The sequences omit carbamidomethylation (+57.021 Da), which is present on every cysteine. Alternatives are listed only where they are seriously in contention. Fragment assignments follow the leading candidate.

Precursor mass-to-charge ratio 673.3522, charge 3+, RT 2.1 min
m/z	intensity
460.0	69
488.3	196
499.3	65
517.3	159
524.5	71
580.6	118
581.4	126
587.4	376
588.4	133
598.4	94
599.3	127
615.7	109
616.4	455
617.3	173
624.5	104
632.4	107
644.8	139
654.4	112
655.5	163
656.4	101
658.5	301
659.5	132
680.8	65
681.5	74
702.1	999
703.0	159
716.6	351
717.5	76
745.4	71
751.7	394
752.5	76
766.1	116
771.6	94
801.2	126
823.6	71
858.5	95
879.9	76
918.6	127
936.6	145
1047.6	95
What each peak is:
488.3 y4
587.4 y5
658.5 y6
771.6 y7
918.6 y8
460.0 y8²⁺
1047.6 y9
524.5 y9²⁺
644.8 y11²⁺
702.1 y12²⁺
751.7 y13²⁺
801.2 y14²⁺
517.3 b5
616.4 b6
858.5 b8
624.5 b11²⁺
680.8 b12²⁺
716.6 b13²⁺
766.1 b14²⁺
823.6 b15²⁺
879.9 b16²⁺
936.6 b17²⁺
499.3 b5-H2O
598.4 b6-H2O
599.3 b6-NH3
588.4 y5 M+1
617.3 b6 M+1
659.5 y6 M+1
Hits:
* SSNEVVNQLEM[+15.9949]LAVDLLK: very high, 99%
Modifications: oxidation on M11 | Calculated mass: 2017.0402 Da | Mass error: -2.7 ppm | Share of listed intensity explained: 81% | Backbone bonds with an ion: 14 of 17 | Precursor neutral mass: 2017.035 Da

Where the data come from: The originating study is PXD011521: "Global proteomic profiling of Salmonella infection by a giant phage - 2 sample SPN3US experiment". Digestion was done with trypsin. Recorded on LTQ Orbitrap Velos. Fragment tolerance: 0.5 m/z.